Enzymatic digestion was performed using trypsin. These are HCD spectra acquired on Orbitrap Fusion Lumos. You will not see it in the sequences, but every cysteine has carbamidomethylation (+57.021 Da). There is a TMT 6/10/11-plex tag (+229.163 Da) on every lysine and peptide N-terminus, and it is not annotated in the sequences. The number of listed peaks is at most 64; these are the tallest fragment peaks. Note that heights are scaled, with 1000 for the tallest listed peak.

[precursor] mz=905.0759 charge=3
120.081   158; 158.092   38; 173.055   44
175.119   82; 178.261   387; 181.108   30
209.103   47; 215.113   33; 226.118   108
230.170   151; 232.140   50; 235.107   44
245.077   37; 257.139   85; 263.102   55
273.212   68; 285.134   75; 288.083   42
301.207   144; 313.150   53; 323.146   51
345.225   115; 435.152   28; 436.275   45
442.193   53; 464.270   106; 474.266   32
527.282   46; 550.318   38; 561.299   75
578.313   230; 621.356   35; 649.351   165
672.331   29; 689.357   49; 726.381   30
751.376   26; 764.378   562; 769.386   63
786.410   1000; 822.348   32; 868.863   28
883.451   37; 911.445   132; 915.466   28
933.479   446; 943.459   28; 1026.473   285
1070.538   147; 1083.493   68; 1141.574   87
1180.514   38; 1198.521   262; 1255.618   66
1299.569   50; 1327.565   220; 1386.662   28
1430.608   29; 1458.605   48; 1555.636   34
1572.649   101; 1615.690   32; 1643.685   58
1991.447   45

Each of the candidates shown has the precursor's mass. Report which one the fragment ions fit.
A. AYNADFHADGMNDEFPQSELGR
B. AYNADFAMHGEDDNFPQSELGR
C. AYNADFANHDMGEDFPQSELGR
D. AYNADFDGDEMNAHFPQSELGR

D. Matches among the b and y ions: 14 for A, 14 for B, 14 for C and 25 for D.

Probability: 0.99
Assignments: imm F 120.081, y1-NH3 158.092, internal DG 173.055, y1 175.119, internal AH-CO 181.108, internal AH 209.103, y2-NH3 215.113, internal PQ 226.118, whole tag 230.170, y2 232.140, internal DF-CO 235.107, internal DE 245.077, internal HF-CO 257.139, internal DF 263.102, a1 273.212, internal HF 285.134, internal DGD 288.083, b1 301.207, internal PQS 313.150, internal NAH 323.146, y3 345.225, internal DFDG 435.152, a2 436.275, internal PQSE 442.193, b2 464.270, y4 474.266, a3 550.318, y5 561.299, b3 578.313, a4 621.356, b4 649.351, y6-NH3 672.331, y6 689.357, b5 764.378, y7-NH3 769.386, y7 786.410, a6 883.451, b6 911.445, y8-H2O 915.466, y8 933.479, b7 1026.473, y9 1070.538, b8 1083.493, y10 1141.574, b9-H2O 1180.514, b9 1198.521, y11 1255.618, a10 1299.569, b10 1327.565, y12 1386.662, a11 1430.608, b11 1458.605, b12 1572.649, a13 1615.690, b13 1643.685